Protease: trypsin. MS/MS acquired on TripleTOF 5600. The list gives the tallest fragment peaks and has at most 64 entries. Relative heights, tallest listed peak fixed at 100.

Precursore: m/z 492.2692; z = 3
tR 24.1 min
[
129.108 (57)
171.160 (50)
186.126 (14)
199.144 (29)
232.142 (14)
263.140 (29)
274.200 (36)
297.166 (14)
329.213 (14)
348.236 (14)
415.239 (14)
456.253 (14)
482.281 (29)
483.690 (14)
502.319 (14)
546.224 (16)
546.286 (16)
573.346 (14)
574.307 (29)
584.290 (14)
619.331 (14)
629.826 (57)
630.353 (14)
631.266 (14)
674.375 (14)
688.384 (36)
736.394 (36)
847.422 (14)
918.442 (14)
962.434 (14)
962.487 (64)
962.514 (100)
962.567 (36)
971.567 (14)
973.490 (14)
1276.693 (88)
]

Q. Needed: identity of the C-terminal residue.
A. Arginine, R.

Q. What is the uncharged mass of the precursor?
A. 1473.786 Da = 3 × (m/z − 1.00728).

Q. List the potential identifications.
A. VVEGKPEYAVEVR
Match confidence: 0.99

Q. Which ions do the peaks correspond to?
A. 199.144 b2, 297.166 b6-NH3^2, 573.346 y5, 574.307 y10^2, 629.826 y11-H2O^2, 688.384 y12^2, 736.394 y6, 847.422 y7-H2O, 962.487 y8, 973.490 b9, 1276.693 y11

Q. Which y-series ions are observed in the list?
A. y5, y6, y8, y10, y11 and y12.